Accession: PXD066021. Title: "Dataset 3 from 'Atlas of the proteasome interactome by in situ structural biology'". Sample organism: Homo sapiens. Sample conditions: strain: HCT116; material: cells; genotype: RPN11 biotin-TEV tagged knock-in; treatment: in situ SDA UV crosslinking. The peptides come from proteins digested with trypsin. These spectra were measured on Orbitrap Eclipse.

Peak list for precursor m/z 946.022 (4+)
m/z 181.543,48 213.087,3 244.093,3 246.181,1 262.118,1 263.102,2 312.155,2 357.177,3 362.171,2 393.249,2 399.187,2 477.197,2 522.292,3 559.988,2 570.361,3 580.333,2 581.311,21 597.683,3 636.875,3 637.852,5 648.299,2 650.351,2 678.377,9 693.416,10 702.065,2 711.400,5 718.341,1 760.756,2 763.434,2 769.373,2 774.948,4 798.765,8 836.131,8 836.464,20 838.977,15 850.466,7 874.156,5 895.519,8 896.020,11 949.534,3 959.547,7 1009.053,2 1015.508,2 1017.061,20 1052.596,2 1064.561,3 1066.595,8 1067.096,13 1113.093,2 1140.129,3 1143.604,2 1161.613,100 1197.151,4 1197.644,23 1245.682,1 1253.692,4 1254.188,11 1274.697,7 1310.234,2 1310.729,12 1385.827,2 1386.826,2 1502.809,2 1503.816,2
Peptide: VATGKLPINHQIIYQLQDVFN[Deamidated]LLPDVSLQEFVK, high; else VATGKLPINHQIIYQLQDVFNLLPDVSLQEFVK as its M+1 isotope, very low
Deamidation and a 13C precursor both add about 1 Da.
Modifications: deamidation on N21 | Molecular formula: C176H278N42O50 | Monoisotopic mass: 3780.0502 Da | Matched intensity: 81% | Bond coverage: 22 of 32 | Species: Homo sapiens | Observed mass: 3780.059 Da | Order taken from the database: V1-L6, P7-Q11, V32-K33
What each peak is for the first candidate:
213.09: internal-PD
244.09: internal-QD
246.18: y2
263.10: internal-FN[Deamidated]
312.16: internal-PDV
357.18: internal-LQD
362.17: internal-DVF
393.25: y3
399.19: internal-PDVS
477.20: internal-DVFN[Deamidated]
522.29: y4
570.36: b6
580.33: b11^2
581.31: y10^2
636.88: b12^2
637.85: y11^2
650.35: y5
678.38: b18^3
693.42: b13^2
711.40: b19^3
763.43: y6
774.95: b14^2
798.77: b21^3
836.46: b22^3
838.98: b15^2
850.47: y7
874.16: b23^3
895.52: b16^2
896.02: b16^2 M+1
949.53: y8
959.55: b17^2
1017.06: b18^2
1064.56: y9
1066.60: b19^2
1067.10: b19^2 M+1
1140.13: b20^2
1143.60: y10-18
1161.61: y10
1197.64: b21^2
1245.68: b22-17^2
1254.19: b22^2
1274.70: y11
1310.73: b23^2
1385.83: b13
1386.83: b13 M+1
1502.81: y13
1503.82: y13 M+1